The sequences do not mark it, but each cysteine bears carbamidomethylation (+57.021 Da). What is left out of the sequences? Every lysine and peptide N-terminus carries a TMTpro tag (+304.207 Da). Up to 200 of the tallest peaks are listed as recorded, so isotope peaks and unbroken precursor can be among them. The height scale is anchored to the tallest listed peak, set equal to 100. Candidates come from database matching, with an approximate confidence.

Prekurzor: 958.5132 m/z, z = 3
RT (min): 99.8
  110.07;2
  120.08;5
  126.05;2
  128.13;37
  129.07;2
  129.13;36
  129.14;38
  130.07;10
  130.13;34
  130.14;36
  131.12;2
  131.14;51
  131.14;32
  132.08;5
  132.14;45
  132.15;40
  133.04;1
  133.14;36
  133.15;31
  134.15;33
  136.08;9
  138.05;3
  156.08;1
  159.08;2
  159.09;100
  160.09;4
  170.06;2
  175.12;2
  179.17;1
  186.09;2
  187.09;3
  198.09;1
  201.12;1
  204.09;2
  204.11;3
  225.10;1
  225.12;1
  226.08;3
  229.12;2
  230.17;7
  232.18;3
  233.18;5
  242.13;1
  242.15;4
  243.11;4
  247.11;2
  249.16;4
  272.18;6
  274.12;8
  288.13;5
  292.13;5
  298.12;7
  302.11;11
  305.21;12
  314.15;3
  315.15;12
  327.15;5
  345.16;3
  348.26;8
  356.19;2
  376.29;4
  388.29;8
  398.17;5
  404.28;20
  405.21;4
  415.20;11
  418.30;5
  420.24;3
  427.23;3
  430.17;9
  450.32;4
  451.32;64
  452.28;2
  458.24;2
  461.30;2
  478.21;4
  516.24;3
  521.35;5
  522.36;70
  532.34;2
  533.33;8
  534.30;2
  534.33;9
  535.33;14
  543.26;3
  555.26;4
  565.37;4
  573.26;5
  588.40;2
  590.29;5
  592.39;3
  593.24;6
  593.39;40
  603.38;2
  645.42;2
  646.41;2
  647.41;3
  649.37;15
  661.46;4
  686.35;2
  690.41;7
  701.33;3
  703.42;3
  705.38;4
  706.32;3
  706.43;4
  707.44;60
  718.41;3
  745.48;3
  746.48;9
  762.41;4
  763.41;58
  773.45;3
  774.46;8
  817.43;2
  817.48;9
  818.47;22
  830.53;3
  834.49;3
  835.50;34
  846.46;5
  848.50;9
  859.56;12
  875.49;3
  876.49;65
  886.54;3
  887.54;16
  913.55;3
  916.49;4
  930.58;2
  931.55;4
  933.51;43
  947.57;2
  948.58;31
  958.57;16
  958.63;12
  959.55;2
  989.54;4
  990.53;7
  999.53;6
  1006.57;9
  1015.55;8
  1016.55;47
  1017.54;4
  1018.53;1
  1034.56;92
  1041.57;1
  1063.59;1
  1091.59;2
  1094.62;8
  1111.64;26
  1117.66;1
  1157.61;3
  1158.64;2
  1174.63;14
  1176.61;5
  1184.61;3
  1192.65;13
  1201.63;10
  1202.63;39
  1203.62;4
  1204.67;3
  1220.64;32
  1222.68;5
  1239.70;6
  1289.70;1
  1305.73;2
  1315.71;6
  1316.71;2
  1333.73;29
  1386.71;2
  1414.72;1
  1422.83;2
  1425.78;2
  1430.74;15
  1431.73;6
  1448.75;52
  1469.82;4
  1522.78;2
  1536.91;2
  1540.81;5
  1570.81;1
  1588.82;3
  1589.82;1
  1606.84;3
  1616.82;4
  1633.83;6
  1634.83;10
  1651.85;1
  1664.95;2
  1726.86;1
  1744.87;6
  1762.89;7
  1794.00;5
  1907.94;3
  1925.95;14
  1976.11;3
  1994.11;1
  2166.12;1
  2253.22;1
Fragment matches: [(128.13, "tag reporter"), (129.13, "tag reporter"), (129.14, "tag reporter"), (130.13, "tag reporter"), (130.14, "tag reporter"), (131.14, "tag reporter"), (131.14, "tag reporter"), (132.14, "tag reporter"), (132.15, "tag reporter"), (133.14, "tag reporter"), (133.15, "tag reporter"), (134.15, "tag reporter"), (136.08, "Imm-Y"), (159.08, "GT internal"), (159.09, "Imm-W"), (160.09, "Imm-W M+1"), (186.09, "NA internal"), (201.12, "ID-CO internal"), (229.12, "ID internal"), (242.15, "LQ internal"), (243.11, "QN internal"), (274.12, "DW-CO internal"), (288.13, "TW internal"), (292.13, "QY internal"), (302.11, "DW internal"), (305.21, "tag ion"), (314.15, "QNA internal"), (315.15, "WQ internal"), (327.15, "GTW-H2O internal"), (345.16, "GTW internal"), (356.19, "LQN internal"), (376.29, "a1"), (404.28, "b1"), (405.21, "QYL internal"), (415.20, "WID internal"), (427.23, "LQNA internal"), (430.17, "DWQ internal"), (451.32, "y1"), (458.24, "LGTW internal"), (478.21, "WQY internal"), (516.24, "TWID internal"), (522.36, "y2"), (535.33, "b2"), (543.26, "IDWQ internal"), (593.24, "DWQY internal"), (593.39, "y3"), (649.37, "b3"), (690.41, "y4-NH3"), (707.44, "y4"), (763.41, "b4"), (818.47, "y5-NH3"), (835.50, "y5"), (848.50, "a5"), (876.49, "b5"), (916.49, "b6-NH3"), (931.55, "y6-NH3"), (933.51, "b6"), (948.58, "y6"), (999.53, "y14^2+"), (1006.57, "a7"), (1016.55, "b7-H2O"), (1017.54, "b7-NH3"), (1018.53, "b7-NH3 M+1"), (1034.56, "b7"), (1094.62, "y7-NH3"), (1111.64, "y7"), (1192.65, "a8"), (1202.63, "b8-H2O"), (1220.64, "b8"), (1222.68, "y8-NH3"), (1239.70, "y8"), (1305.73, "a9"), (1315.71, "b9-H2O"), (1316.71, "b9-H2O M+1"), (1333.73, "b9"), (1425.78, "y9"), (1430.74, "b10-H2O"), (1448.75, "b10"), (1540.81, "y10"), (1606.84, "a11"), (1616.82, "b11-H2O"), (1634.83, "b11"), (1744.87, "b12-H2O"), (1762.89, "b12"), (1907.94, "b13-H2O"), (1925.95, "b13")]
Rank 1: VMNNLGTWIDWQYLQNAAK
Certainty: 99%
Molecular formula: C119[13C]14H203N29[15N]4O35S
Monoisotopic mass: 2872.5191 Da
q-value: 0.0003
From protein: E3 ubiquitin-protein ligase ARIH2 (Arih2, A0A8I6A0Y1)
Position in protein: 400-418
Order not fixed by the main ion series: none

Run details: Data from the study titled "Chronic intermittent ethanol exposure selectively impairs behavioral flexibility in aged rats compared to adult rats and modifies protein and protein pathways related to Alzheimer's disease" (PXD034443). Sample: Rattus norvegicus. The proteins had been digested by trypsin. Data acquired on Q Exactive HF.